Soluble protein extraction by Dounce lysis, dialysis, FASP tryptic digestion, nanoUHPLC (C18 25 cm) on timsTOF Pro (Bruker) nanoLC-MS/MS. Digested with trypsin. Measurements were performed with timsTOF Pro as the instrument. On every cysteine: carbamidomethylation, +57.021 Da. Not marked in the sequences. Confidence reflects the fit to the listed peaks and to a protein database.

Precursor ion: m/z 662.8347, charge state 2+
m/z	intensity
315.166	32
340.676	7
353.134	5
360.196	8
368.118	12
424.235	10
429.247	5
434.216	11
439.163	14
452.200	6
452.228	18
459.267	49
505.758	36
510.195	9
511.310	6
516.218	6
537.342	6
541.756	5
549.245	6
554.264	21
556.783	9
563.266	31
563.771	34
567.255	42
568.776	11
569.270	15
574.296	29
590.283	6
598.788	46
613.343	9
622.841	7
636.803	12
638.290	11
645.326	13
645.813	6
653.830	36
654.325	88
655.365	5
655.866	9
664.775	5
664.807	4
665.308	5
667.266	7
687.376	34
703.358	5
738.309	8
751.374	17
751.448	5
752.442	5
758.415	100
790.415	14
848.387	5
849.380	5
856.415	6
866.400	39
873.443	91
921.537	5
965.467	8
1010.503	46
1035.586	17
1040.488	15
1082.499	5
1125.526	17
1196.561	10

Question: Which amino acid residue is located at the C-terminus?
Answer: The residue is arginine (R).

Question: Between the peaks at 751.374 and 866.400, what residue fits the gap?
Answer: Taking the difference yields 115.026, in agreement with aspartate (D), residue mass 115.027.

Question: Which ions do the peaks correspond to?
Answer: [(360.196, "y3 +ANR"), (459.267, "y4 +V"), (574.296, "y5 +D"), (687.376, "y6 +L"), (758.415, "y7 +A"), (873.443, "y8 +D"), (1010.503, "y9 +H"), (505.758, "y9 2+"), (1125.526, "y10 +D"), (563.266, "y10 2+"), (1196.561, "y11 +A"), (598.788, "y11 2+"), (315.166, "b3 +KAD"), (452.228, "b4 +H"), (567.255, "b5 +D"), (638.290, "b6 +A"), (751.374, "b7 +L"), (866.400, "b8 +D"), (965.467, "b9 +V"), (856.415, "y8-NH3"), (554.264, "y10-H2O 2+"), (434.216, "b4-H2O"), (549.245, "b5-H2O"), (848.387, "b8-H2O"), (849.380, "b8-NH3"), (653.830, "p-H2O 2+"), (654.325, "p-NH3 2+"), (368.118, "int(DHD)"), (563.771, "y10 2+ iso1")]

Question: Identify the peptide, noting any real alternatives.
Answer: KADHDALDVANR (99%)

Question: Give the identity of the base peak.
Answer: The peak at m/z 758.415 belongs to y7, i.e. the last 7 residues (ALDVANR), charge 1+.

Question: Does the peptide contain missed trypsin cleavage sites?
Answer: 1: after K1.